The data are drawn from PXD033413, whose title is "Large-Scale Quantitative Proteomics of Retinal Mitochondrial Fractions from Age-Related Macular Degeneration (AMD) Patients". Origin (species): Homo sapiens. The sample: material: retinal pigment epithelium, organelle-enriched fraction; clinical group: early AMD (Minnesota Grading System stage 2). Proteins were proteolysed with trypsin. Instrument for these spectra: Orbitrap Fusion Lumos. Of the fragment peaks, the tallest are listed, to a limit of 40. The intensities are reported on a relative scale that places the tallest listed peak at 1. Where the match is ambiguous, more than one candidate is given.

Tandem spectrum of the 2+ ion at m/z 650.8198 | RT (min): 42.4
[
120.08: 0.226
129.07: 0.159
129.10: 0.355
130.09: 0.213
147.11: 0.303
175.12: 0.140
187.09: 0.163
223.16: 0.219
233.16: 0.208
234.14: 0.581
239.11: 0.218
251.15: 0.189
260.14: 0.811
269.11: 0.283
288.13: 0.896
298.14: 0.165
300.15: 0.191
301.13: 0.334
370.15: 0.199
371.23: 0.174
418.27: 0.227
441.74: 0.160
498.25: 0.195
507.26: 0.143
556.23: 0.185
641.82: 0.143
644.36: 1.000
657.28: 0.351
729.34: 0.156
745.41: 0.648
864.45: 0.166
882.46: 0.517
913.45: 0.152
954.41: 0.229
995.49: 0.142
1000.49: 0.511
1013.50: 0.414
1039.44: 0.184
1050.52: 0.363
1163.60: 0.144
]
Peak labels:
y1: 147.11
y2: 234.14
y4: 418.27
y6: 644.36
y7: 745.41
y8: 882.46
y8^2: 441.74
y9: 1013.50
y9^2: 507.26
b2: 288.13
b4: 556.23
b5: 657.28
b8: 954.41
y1-H2O: 129.10
y1-NH3: 130.09
y8-H2O: 864.45
y9-H2O: 995.49
y9-H2O^2: 498.25
a2: 260.14
precursor-H2O^2: 641.82
internal-HT: 239.11
internal-MH: 269.11
internal-PEA: 298.14
internal-MHT: 370.15
Candidate sequences: {"TWMHTPEALSK": "near certain, 99%"}
Calculated mass: 1299.6282 Da
Explained intensity: 71%
Cleavages seen: 8 of 10
Protein's organism: Homo sapiens
Residues the ladder does not order: T1-W2, P6-E7